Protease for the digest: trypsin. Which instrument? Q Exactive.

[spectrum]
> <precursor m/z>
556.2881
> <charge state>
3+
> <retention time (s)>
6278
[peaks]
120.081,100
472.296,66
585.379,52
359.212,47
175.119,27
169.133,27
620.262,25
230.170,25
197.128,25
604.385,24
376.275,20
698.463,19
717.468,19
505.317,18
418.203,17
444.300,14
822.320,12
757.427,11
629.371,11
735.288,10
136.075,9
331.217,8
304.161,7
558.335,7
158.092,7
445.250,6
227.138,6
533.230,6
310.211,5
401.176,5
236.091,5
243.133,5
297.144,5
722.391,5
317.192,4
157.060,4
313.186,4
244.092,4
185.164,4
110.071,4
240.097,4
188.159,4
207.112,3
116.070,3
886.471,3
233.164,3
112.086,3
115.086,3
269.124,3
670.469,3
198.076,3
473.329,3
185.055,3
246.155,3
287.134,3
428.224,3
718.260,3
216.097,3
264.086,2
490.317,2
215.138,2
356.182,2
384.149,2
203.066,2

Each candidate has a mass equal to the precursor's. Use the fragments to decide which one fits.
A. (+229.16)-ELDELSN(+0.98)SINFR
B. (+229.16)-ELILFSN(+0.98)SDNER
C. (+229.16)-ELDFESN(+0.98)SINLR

Answer B: (+229.16)-ELILFSN(+0.98)SDNER.

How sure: confident, 99%
Ion assignments: 175.119 (y1), 304.161 (y2), 418.203 (y3), 533.230 (y4), 620.262 (y5), 735.288 (y6), 822.320 (y7), 359.212 (b1), 472.296 (b2), 585.379 (b3), 698.463 (b4), 158.092 (y1-NH3), 287.134 (y2-NH3), 401.176 (y3-NH3), 718.260 (y6-NH3), 331.217 (a1), 444.300 (a2), 670.469 (a4), 185.055 (internal-SN(+0.98)-H2O), 203.066 (internal-SN(+0.98)), 216.097 (internal-NE-CO), 244.092 (internal-NE), 112.086 (Imm-R-NH3), 120.081 (Imm-F), 230.170 (tag ion)